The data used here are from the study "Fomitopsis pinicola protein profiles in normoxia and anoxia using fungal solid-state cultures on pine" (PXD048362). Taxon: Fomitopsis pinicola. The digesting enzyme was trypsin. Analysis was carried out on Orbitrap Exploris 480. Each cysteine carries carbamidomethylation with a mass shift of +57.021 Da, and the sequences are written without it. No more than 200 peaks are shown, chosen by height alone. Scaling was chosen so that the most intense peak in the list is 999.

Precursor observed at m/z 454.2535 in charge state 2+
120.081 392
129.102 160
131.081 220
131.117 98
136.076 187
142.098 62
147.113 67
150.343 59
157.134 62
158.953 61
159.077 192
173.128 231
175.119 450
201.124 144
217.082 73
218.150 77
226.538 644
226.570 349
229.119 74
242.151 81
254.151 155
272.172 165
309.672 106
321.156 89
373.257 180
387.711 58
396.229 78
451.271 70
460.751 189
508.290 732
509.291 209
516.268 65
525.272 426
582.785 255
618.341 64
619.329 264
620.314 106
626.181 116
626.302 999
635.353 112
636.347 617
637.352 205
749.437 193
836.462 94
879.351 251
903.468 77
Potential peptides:
* ASLQGLYR	99%
Modifications: none
Mass error: +0.1 ppm
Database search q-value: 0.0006
Protein: Nuclear transport factor 2 (FOMPIDRAFT_1024593, S8FAE3)
Order not fixed by the main ion series: L6-Y7
Fragment assignments: y4+ 508.290, y5+ 636.347, y1+ 175.119, y5-NH3+ 619.329, a2+ 131.081, y4+ iso1 509.291, y5+ iso1 637.352, y6+ 749.437, b2+ 159.077, imm Y 136.076, b3-H2O+ 254.151, y7+ 836.462, y2-NH3+ 321.156, y3+ 451.271